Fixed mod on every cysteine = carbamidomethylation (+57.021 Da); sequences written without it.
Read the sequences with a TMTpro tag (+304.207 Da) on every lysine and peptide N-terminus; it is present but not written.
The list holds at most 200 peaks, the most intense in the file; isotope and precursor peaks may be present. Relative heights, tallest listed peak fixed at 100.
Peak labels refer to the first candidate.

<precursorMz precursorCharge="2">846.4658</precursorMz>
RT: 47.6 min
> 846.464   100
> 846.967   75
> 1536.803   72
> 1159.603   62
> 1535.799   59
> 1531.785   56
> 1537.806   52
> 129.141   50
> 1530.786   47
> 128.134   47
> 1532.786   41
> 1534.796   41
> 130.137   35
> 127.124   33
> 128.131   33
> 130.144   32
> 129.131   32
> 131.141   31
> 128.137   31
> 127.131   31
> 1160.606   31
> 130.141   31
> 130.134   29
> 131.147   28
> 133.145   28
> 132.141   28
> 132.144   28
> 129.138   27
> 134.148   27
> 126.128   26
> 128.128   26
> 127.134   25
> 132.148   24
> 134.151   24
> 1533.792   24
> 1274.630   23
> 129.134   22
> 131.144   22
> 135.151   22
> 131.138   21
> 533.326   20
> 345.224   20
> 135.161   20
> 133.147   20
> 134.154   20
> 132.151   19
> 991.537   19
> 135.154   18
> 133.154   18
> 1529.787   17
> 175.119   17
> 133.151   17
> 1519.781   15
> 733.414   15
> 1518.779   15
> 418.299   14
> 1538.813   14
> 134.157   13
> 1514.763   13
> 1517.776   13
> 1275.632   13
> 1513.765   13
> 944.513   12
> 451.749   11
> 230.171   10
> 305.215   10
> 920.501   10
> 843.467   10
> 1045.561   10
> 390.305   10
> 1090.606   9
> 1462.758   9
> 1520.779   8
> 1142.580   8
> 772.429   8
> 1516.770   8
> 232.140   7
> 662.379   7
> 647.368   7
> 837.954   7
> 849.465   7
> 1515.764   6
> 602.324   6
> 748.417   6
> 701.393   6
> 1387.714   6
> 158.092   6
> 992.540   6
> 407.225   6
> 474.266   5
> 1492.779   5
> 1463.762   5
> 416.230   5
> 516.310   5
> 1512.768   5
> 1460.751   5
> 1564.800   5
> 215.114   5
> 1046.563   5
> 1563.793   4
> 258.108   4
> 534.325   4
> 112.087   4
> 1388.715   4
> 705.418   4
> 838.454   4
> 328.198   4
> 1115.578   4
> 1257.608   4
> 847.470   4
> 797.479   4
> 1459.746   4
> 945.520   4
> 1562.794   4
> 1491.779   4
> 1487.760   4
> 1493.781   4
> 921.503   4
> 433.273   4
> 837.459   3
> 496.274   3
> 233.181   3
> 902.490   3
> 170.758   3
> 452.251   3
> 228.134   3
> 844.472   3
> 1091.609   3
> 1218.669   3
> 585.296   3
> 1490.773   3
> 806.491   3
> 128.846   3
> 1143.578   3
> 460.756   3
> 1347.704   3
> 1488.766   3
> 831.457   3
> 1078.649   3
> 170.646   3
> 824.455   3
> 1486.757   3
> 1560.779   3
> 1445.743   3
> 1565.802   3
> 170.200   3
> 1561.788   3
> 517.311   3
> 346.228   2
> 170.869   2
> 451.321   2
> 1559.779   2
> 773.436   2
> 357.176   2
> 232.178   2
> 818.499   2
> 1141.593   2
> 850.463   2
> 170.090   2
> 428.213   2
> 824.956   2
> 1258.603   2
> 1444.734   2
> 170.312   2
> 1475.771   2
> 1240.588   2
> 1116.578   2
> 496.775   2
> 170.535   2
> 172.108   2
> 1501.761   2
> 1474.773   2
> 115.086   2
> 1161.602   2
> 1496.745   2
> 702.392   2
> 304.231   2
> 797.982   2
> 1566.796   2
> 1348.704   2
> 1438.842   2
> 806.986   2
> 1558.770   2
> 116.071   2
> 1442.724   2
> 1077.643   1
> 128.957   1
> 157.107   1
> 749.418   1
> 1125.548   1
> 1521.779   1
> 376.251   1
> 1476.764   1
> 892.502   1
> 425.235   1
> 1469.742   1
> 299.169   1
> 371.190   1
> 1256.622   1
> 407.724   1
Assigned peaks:
mz,ion
175.119,y1
232.140,y2
345.224,y3
474.266,y4
602.324,y5
701.393,y6
772.429,y7
843.467,y8
944.513,y9
1045.561,y10
1159.603,y11
1274.630,y12
418.299,b1
533.326,b2
647.368,b3
748.417,b4
849.465,b5
920.501,b6
991.537,b7
1090.606,b8
1218.669,b9
1347.704,b10
157.107,y1-H2O
158.092,y1-NH3
215.114,y2-NH3
328.198,y3-NH3
585.296,y5-NH3
1141.593,y11-H2O
1142.580,y11-NH3
1256.622,y12-H2O
1257.608,y12-NH3
831.457,b5-H2O
902.490,b6-H2O
390.305,a1
892.502,a6
837.459,parent-H2O 2+
837.954,parent-NH3 2+
846.464,parent 2+
299.169,AVQ internal
357.176,VQE internal
371.190,QEL internal
428.213,AVQE internal
112.087,imm R-NH3
305.215,intact tag
126.128,tag reporter
127.124,tag reporter
127.131,tag reporter
127.134,tag reporter
128.128,tag reporter
128.131,tag reporter
128.134,tag reporter
128.137,tag reporter
129.131,tag reporter
129.134,tag reporter
129.138,tag reporter
129.141,tag reporter
130.134,tag reporter
130.137,tag reporter
130.141,tag reporter
130.144,tag reporter
131.138,tag reporter
131.141,tag reporter
131.144,tag reporter
131.147,tag reporter
132.141,tag reporter
132.144,tag reporter
132.148,tag reporter
132.151,tag reporter
133.145,tag reporter
133.147,tag reporter
133.151,tag reporter
133.154,tag reporter
134.148,tag reporter
134.151,tag reporter
134.154,tag reporter
134.157,tag reporter
135.151,tag reporter
135.154,tag reporter
135.161,tag reporter
346.228,y3 isotope
534.325,b2 isotope
702.392,y6 isotope
749.418,b4 isotope
773.436,y7 isotope
838.454,parent-NH3 2+ isotope
844.472,y8 isotope
846.967,parent 2+ isotope
847.470,parent 2+ 2nd isotope
850.463,b5 isotope
921.503,b6 isotope
945.520,y9 isotope
992.540,b7 isotope
1046.563,y10 isotope
1091.609,b8 isotope
1143.578,y11-NH3 isotope
1160.606,y11 isotope
1161.602,y11 2nd isotope
1258.603,y12-NH3 isotope
1275.632,y12 isotope
1348.704,b10 isotope
Best hit: LDNTTAAVQELGR, probability 0.99
Formula: C65[13C]7H123N19[15N]2O25
Mass error: -0.2 ppm
Explained intensity: 67%
Cleavages seen: 12 of 12
Source protein: Early endosome antigen 1 (EEA1, Q15075)
Location: 1320-1332
Taxon: Homo sapiens
Stretches of unproven order: none

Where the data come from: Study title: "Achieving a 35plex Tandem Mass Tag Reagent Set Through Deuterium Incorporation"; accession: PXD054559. The sample was obtained from Homo sapiens. Sample details: material: cells. Enzyme: trypsin. Tandem mass spectra were obtained by HCD.